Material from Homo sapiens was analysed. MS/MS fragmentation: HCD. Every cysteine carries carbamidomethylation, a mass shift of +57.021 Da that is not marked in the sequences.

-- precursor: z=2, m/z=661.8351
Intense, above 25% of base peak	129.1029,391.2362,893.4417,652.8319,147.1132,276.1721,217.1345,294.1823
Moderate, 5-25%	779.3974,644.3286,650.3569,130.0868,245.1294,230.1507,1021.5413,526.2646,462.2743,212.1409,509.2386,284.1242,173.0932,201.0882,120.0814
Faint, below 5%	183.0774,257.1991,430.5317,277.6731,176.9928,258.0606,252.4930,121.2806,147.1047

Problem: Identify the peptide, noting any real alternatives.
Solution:
1. EATKNETSAPFK | 0.99

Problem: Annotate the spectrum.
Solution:
  120.08 imm F
  129.10 y1-18
  130.09 y1-17
  147.11 y1
  173.09 a2
  183.08 b2-18
  201.09 b2
  212.14 int. TK-18
  217.13 int. PF-28
  230.15 int. TK
  245.13 int. PF
  276.17 y2-18
  284.12 b3-18
  294.18 y2
  391.24 y3
  462.27 y4
  526.26 b5-18
  650.36 y6
  652.83 parent-18(2+)
  779.40 y7
  893.44 y8
  1021.54 y9

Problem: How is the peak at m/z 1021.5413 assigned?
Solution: It is y9 at m/z 1021.5413: the last 9 residues (KNETSAPFK), charge 1+.

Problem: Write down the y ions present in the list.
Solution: y1, y2, y3, y4, y6, y7, y8 and y9.

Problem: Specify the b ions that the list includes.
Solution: b2.

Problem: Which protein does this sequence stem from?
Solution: Bifunctional glutamate/proline--tRNA ligase (EPRS1, P07814), residues 722 to 733.